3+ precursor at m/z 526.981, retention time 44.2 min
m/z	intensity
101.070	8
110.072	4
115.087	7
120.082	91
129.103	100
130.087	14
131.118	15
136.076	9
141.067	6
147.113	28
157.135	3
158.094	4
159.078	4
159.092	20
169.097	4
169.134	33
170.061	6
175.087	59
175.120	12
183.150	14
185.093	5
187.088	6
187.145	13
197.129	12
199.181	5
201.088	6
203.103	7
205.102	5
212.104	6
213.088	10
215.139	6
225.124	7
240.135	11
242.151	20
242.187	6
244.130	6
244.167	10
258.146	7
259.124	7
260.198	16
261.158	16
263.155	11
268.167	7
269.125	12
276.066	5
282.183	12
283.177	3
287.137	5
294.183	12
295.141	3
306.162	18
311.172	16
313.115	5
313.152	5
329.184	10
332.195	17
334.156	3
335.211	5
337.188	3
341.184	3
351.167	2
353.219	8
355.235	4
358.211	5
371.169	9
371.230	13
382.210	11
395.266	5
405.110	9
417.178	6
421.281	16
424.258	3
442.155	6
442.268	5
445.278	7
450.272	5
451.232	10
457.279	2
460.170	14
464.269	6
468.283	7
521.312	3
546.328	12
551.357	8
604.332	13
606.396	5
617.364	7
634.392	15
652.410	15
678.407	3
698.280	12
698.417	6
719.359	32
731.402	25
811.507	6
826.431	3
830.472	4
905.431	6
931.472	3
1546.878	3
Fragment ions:
129.103  y1-H2O
130.087  y1-NH3
147.113  y1
240.135  b2-H2O
244.130  y2-NH3
258.146  b2
261.158  y2
268.167  internal-APV
269.125  internal-NAT-H2O
282.183  b5-H2O^2+
287.137  internal-NAT
311.172  internal-PVN
332.195  y3
353.219  b3-H2O
371.230  b3
382.210  internal-APVN
395.266  internal-LPLA
445.278  y4
450.272  b4-H2O
464.269  y9^2+
468.283  b4
546.328  y5
617.364  y6
634.392  b6-H2O
652.410  b6
731.402  y7
830.472  y8
Ranked matches:
- EKLPLAPVNATLANK, 0.99
Molecular formula: C71H123N19O21
Theoretical neutral mass: 1577.9141 Da
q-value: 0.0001
Source protein: Polyribonucleotide nucleotidyltransferase (pnp, A0AA87NT67)
Measured neutral mass: 1577.921 Da

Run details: Conditions of this sample: organism: Treponema sp. T19; material: cell pellet. Proteins were proteolysed with trypsin. Acquisition was done on Q Exactive.